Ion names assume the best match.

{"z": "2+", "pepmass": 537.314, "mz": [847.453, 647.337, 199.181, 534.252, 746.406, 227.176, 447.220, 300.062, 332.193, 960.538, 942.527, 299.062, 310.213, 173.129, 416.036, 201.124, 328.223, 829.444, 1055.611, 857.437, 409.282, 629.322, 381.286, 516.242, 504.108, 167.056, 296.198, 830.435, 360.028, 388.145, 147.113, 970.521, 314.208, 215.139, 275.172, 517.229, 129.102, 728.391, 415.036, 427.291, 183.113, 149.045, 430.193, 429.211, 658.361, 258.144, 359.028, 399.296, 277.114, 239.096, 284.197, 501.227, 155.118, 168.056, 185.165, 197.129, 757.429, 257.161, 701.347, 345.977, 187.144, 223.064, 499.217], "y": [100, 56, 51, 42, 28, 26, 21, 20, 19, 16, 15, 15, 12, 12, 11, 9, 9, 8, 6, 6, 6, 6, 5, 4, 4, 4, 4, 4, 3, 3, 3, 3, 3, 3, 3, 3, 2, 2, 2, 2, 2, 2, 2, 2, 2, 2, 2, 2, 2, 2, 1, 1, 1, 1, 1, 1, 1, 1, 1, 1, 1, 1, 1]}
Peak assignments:
* 147.11 = y1
* 275.17 = y2
* 332.19 = y3
* 447.22 = y4
* 534.25 = y5
* 647.34 = y6
* 746.41 = y7
* 847.45 = y8
* 960.54 = y9
* 227.18 = b2
* 328.22 = b3
* 427.29 = b4
* 129.10 = y1-H2O
* 257.16 = y2-H2O
* 258.14 = y2-NH3
* 429.21 = y4-H2O
* 430.19 = y4-NH3
* 516.24 = y5-H2O
* 517.23 = y5-NH3
* 629.32 = y6-H2O
* 728.39 = y7-H2O
* 829.44 = y8-H2O
* 942.53 = y9-H2O
* 310.21 = b3-H2O
* 409.28 = b4-H2O
* 199.18 = a2
* 399.30 = a4
* 173.13 = int(TV-CO)
* 183.11 = int(TV-H2O)
* 187.14 = int(LT-CO)
* 197.13 = int(LT-H2O)
* 201.12 = int(TV)
* 215.14 = int(LT)
* 296.20 = int(LTV-H2O)
* 314.21 = int(LTV)
* 388.15 = int(SN(+0.98)GQ)
Proposed peptides:
  ILTVISN(+0.98)GQK - 0.99
Mods: deamidation on N7
Elemental formula: C47H84N12O16
Share of listed intensity explained: 82%
Measured neutral mass: 1072.613 Da
Residues the ladder does not order: none

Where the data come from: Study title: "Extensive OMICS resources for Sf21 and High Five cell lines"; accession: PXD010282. The study covers Spodoptera frugiperda and Trichoplusia ni. The sample was digested using trypsin. Fragment m/z values are singly charged equivalents where a charge could be assigned, and as recorded otherwise.